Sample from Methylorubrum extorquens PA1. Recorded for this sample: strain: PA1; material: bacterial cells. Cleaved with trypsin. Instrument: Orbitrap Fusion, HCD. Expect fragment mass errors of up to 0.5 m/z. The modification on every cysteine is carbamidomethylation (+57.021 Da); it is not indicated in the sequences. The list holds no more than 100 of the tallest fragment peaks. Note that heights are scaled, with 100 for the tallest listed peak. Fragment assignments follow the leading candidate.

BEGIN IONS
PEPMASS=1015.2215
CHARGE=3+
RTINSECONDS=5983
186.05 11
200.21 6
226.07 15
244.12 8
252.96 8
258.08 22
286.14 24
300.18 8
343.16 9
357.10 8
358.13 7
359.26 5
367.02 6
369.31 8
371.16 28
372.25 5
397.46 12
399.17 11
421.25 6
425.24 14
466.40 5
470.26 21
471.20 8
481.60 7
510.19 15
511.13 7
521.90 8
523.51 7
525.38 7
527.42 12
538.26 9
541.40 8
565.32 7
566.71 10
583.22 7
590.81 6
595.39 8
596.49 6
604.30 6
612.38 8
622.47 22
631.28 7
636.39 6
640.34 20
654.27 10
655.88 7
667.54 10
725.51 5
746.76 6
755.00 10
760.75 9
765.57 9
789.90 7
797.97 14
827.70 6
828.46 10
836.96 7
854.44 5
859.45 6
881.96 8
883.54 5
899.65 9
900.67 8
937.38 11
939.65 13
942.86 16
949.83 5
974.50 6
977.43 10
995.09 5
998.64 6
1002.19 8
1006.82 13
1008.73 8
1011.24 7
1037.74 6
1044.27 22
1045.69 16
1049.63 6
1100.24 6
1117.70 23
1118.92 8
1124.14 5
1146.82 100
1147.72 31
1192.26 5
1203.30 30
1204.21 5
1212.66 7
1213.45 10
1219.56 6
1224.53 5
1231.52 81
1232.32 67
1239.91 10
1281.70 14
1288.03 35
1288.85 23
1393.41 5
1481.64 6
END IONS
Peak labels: 258.08 [a3+] | 286.14 [b3+] | 357.10 [b4+] | 397.46 [y7++] | 470.26 [b5+] | 471.20 [b5+ isotope] | 525.38 [y4+] | 565.32 [b6-H2O+] | 583.22 [b6+] | 612.38 [a7+] | 640.34 [b7+] | 828.46 [y16++] | 939.65 [b10-H2O+] | 1044.27 [y20++] | 1117.70 [y21++] | 1231.52 [y24++] | 1288.03 [y25++]
Peptide call: VADALLGLGFGFVEVGGVVPQPQPGNPRPR
Conf.: 90%
Elemental formula: C139H219N39O38
Monoisotopic mass: 3042.6403 Da
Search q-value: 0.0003
From protein: Dihydroorotate dehydrogenase (quinone) (pyrD, B7KZJ5)
Location: 69-98
Precursor neutral mass: 3042.643 Da
Order taken from the database: V1-D3, L8-G9, G11-E14, V15-Q23, P24-N26, P27-R30